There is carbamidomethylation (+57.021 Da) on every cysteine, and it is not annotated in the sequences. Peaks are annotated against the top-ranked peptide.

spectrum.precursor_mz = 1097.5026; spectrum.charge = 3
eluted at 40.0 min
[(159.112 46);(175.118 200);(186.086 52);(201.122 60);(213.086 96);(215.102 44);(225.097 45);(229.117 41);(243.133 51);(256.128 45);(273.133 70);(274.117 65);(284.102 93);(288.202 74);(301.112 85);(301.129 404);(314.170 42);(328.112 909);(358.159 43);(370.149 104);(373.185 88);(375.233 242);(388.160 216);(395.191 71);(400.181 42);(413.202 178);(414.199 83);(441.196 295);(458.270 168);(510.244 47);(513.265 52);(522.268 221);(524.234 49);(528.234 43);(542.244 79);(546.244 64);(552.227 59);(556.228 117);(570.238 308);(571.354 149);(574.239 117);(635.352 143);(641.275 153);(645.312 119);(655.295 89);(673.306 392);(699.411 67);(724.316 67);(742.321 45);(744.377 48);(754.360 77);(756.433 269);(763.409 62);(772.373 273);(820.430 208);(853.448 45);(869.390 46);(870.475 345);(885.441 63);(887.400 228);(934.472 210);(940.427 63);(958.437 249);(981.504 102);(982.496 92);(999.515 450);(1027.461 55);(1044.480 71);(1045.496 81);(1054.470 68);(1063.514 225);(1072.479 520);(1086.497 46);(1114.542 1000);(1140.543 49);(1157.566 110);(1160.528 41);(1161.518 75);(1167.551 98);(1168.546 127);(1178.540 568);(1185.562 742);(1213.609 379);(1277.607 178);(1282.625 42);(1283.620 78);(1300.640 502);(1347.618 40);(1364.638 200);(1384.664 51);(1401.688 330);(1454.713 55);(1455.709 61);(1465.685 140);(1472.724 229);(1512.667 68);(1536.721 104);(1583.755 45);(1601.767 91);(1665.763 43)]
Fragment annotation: [(175.118, "y1 +R"), (288.202, "y2 +L"), (375.233, "y3 +S"), (522.268, "y4 +M(+15.99)"), (635.352, "y5 +I"), (763.409, "y6 +Q"), (820.430, "y7 +G"), (934.472, "y8 +N"), (1063.514, "y9 +E"), (1178.540, "y10 +D"), (1277.607, "y11 +V"), (1364.638, "y12 +S"), (1465.685, "y13 +T"), (1536.721, "y14 +A"), (1665.763, "y15 +E"), (301.129, "b2 +YH"), (388.160, "b3 +S"), (574.239, "b4 +W"), (673.306, "b5 +V"), (772.373, "b6 +V"), (887.400, "b7 +D"), (958.437, "b8 +A"), (1072.479, "b9 +N"), (1185.562, "b10 +L"), (1282.625, "b11 +P"), (1512.667, "b13 +DD"), (458.270, "y4-CH4SO"), (571.354, "y5-CH4SO"), (699.411, "y6-CH4SO"), (756.433, "y7-CH4SO"), (870.475, "y8-CH4SO"), (999.515, "y9-CH4SO"), (1045.496, "y9-H2O"), (1114.542, "y10-CH4SO"), (1160.528, "y10-H2O"), (1161.518, "y10-NH3"), (1213.609, "y11-CH4SO"), (1300.640, "y12-CH4SO"), (1347.618, "y12-NH3"), (1401.688, "y13-CH4SO"), (1472.724, "y14-CH4SO"), (1601.767, "y15-CH4SO"), (1044.480, "y19-H2O++"), (370.149, "b3-H2O"), (556.228, "b4-H2O"), (655.295, "b5-H2O"), (754.360, "b6-H2O"), (869.390, "b7-H2O"), (940.427, "b8-H2O"), (1054.470, "b9-H2O"), (528.234, "b9-NH3++"), (1167.551, "b10-H2O"), (1168.546, "b10-NH3"), (273.133, "a2"), (546.244, "a4"), (645.312, "a5"), (744.377, "a6"), (1157.566, "a10"), (186.086, "int(AN)"), (201.122, "int(SL)"), (213.086, "int(PD)"), (215.102, "int(VD)"), (225.097, "int(HS)"), (229.117, "int(DL)"), (243.133, "int(LE)"), (274.117, "int(SW)"), (301.112, "int(DAN)"), (314.170, "int(VVD)"), (328.112, "int(PDD)"), (358.159, "int(DLE)"), (373.185, "int(SWV)"), (400.181, "int(VDAN)"), (414.199, "int(DANL)"), (441.196, "int(LPDD)"), (510.244, "int(HSWV)"), (570.238, "int(PDDLE)"), (641.275, "int(PDDLEA)")]
Top candidate: YHSWVVDANLPDDLEATSVDENGQIM(+15.99)SLR (99%)
Matched intensity: 90%
Cleavages seen: 26 of 28
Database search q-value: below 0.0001
Protein's organism: Flavobacterium johnsoniae
Precursor neutral mass: 3289.486 Da
Residues whose order the peaks leave open: Y1-H2

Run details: Material from Flavobacterium johnsoniae UW101 was analysed. The sample: strain: UW101; material: soluble fraction; extract: SDS-PAGE gel bands, trypsin digest. Protease used: trypsin. Instrument used: Orbitrap Fusion Lumos.